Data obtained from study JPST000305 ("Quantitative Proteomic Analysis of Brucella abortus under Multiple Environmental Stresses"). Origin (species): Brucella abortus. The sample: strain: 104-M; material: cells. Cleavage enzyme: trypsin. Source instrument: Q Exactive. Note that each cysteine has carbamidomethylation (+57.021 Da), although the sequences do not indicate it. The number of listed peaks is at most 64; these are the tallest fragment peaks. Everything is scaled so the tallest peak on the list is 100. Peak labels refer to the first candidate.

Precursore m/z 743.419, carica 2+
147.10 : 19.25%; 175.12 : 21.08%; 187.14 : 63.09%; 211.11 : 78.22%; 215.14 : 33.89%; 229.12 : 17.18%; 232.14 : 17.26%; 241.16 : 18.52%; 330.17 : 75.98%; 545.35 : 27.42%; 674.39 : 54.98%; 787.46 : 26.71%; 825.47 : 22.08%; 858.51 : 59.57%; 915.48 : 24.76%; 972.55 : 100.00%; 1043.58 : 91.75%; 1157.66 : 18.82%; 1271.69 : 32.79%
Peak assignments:
y1 +R: 175.12
y2 +G: 232.14
y5 +TLV: 545.35
y6 +E: 674.39
y7 +I: 787.46
y8 +A: 858.51
y9 +N: 972.55
y10 +A: 1043.58
y12 +DL: 1271.69
b2 +TL: 215.14
b3 +D: 330.17
a2: 187.14
int(LD): 229.12
Best hit: TLDLANAIETLVGR, probability 99%
Calculated monoisotopic mass: 1484.8199 Da; Bond coverage: 10 of 13; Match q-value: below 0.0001; Source protein: Ribosomal RNA small subunit methyltransferase H (rsmH, Q57C70); Protein positions: 191-204; Order taken from the database: T1-L2, T10-V12